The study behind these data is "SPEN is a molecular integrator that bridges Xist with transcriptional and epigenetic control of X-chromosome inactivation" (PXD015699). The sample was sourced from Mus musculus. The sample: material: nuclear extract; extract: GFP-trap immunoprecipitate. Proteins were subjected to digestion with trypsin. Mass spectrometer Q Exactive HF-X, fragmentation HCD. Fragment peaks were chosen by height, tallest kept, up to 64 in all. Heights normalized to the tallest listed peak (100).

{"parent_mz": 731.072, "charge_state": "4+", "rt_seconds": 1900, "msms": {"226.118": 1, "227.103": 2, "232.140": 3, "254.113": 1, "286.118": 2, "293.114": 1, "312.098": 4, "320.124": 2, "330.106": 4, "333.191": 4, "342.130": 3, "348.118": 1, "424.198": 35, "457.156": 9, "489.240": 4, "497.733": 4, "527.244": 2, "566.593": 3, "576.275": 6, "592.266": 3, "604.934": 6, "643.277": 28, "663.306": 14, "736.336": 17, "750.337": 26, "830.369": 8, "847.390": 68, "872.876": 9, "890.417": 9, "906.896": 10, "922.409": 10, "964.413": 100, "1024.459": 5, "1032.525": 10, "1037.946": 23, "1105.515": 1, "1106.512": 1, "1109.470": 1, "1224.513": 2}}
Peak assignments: 489.240 -> y5, 576.275 -> y6, 663.306 -> y7, 750.337 -> y8, 847.390 -> y9, 424.198 -> y9^2, 497.733 -> y10^2, 1224.513 -> y12, 736.336 -> b14^2, 566.593 -> b16^3, 906.896 -> b17^2, 604.934 -> b17^3, 964.413 -> b18^2, 643.277 -> b18^3, 1037.946 -> b19^2, 830.369 -> y9-17, 227.103 -> PE internal, 342.130 -> PED internal, 457.156 -> PEDD internal
Putative peptide: (pyro)-QRTSGSGFHREGSTPEDDFPSSSGNGNK
Posterior probability: 90%
PTMs: cyclisation to pyroglutamate on the N-terminus | Theoretical neutral mass: 2920.2608 Da | Intensity explained: 83% | Bonds covered: 9 of 27 | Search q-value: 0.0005 | Source protein: Pre-mRNA-splicing regulator WTAP (Wtap, Q9ER69) | Taxon: Mus musculus | Order taken from the database: Q1-T14, P15-E16, G24-K28